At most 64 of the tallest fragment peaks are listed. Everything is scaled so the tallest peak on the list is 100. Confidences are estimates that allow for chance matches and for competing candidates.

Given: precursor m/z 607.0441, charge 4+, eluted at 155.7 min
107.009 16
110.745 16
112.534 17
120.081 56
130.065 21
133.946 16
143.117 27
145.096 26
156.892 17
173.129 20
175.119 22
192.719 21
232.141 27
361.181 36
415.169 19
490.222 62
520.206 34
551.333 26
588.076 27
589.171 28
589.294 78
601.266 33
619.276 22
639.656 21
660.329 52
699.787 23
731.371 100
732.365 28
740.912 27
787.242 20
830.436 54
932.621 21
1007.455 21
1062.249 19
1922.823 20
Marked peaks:
m/z 175.119: y1
m/z 232.141: y2
m/z 361.181: y3
m/z 490.222: y4
m/z 589.294: y5
m/z 660.329: y6
m/z 731.371: y7
m/z 830.436: y8
m/z 520.206: b5
m/z 619.276: b6
m/z 732.365: b7
m/z 601.266: b6-H2O
m/z 145.096: a2
m/z 120.081: Imm-F
Peptide call: TASEMVLADDNFSTIVAAVEEGR
P(correct): 0.99
Modified residues: none
Elemental formula: C102H165N27O39S
Theoretical neutral mass: 2424.1479 Da
Error: -0.2 ppm
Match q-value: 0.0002
Order not shown by the fragments: T1-M5, A8-I15

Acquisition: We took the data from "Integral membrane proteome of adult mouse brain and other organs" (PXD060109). The material is from Mus musculus. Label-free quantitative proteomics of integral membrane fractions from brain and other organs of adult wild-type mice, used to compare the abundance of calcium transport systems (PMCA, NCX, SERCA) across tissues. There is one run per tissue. Proteolysis was carried out with trypsin.